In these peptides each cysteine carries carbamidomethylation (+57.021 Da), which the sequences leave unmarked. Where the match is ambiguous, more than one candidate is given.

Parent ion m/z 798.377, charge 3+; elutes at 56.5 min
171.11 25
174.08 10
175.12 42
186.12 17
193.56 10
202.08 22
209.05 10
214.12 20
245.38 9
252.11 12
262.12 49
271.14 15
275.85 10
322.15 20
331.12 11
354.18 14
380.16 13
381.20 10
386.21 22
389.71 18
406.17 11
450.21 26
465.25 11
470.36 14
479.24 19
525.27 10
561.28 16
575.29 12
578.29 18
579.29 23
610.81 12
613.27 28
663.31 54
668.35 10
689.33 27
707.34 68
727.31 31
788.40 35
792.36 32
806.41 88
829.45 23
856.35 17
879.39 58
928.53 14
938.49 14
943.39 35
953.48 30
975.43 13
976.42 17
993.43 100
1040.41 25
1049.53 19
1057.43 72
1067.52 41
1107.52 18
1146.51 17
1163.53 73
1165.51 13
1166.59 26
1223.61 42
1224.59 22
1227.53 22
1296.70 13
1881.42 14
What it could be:
* EVVHNQVFNVGINSENYQM(ox)R | 0.99
PTMs: oxidation on M19; Elemental formula: C102H157N31O34S; Intensity explained: 79%; Cleavages seen: 16 of 19; Protein: NAD-dependent epimerase/dehydratase (NITMOv2_3409, A0A0K2GFS2); Taxon: Nitrospira moscoviensis; Residues the ladder does not order: E1-H4
Peak annotations: 171.11 [internal GI], 174.08 [internal NS-28], 175.12 [y1], 186.12 [internal NV-28], 202.08 [internal NS], 214.12 [internal NV], 252.11 [internal HN], 262.12 [internal FN], 271.14 [internal NVG], 322.15 [y2], 354.18 [b6^2], 380.16 [internal HNQ], 386.21 [y3-64], 406.17 [internal NYQ], 450.21 [y3], 465.25 [b4], 479.24 [internal VHNQ], 561.28 [b5-18], 579.29 [b5], 613.27 [y4], 663.31 [y5-64], 689.33 [b6-18], 707.34 [b6], 727.31 [y5], 788.40 [b7-18], 792.36 [y6-64], 806.41 [b7], 856.35 [y6], 879.39 [y7-64], 943.39 [y7], 953.48 [b8], 993.43 [y8-64], 1040.41 [y8-17], 1057.43 [y8], 1067.52 [b9], 1163.53 [y10-64], 1166.59 [b10], 1223.61 [b11], 1227.53 [y10]

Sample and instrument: In terms of species, the sample is from Nitrospira moscoviensis. Recorded for this sample: run type: fraction series; strain: M-1; genome: NZ_CP011801.1; material: cells; medium: NOB mineral salts medium with nitrite; setting: membrane bioreactor, steady state; extract: soluble protein fraction, high pH reversed-phase fractionated; fraction: high pH fraction 5. Peptides were produced with trypsin as the protease. Spectra were acquired on Q Exactive.